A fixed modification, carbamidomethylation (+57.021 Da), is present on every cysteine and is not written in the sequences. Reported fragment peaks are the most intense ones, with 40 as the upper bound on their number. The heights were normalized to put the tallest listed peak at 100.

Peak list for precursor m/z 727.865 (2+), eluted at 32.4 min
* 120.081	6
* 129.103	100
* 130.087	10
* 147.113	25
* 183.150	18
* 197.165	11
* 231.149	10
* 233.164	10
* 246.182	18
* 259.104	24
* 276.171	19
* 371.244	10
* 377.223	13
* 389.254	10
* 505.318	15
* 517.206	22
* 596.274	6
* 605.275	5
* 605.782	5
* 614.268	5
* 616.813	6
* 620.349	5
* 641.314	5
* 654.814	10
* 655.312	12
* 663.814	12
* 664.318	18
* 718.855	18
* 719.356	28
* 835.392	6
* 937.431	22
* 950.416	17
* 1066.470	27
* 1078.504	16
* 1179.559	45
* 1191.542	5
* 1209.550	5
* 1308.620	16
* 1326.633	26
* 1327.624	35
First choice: KFLESDDDKMVK
Conf.: 99%
Modifications: none | Molecular formula: C63H103N15O22S | Taxon: Homo sapiens
What each peak is: 120.081 -> F immonium | 129.103 -> y1-H2O | 130.087 -> y1-NH3 | 147.113 -> y1 | 246.182 -> y2 | 276.171 -> b2 | 371.244 -> b3-H2O | 377.223 -> y3 | 389.254 -> b3 | 505.318 -> y4 | 596.274 -> b10-H2O++ | 605.275 -> b10++ | 605.782 -> b10++ 13C | 620.349 -> y5 | 654.814 -> b11++ | 655.312 -> y11-NH3++ | 663.814 -> y11++ | 664.318 -> y11++ 13C | 718.855 -> precursor-H2O++ | 719.356 -> precursor-NH3++ | 835.392 -> b7 | 937.431 -> y8 | 950.416 -> b8 | 1066.470 -> y9 | 1078.504 -> b9 | 1179.559 -> y10 | 1191.542 -> b10-H2O | 1209.550 -> b10 | 1308.620 -> b11 | 1326.633 -> y11

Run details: Organism of origin: Homo sapiens. Proteins were proteolysed with trypsin. Fragmentation: HCD.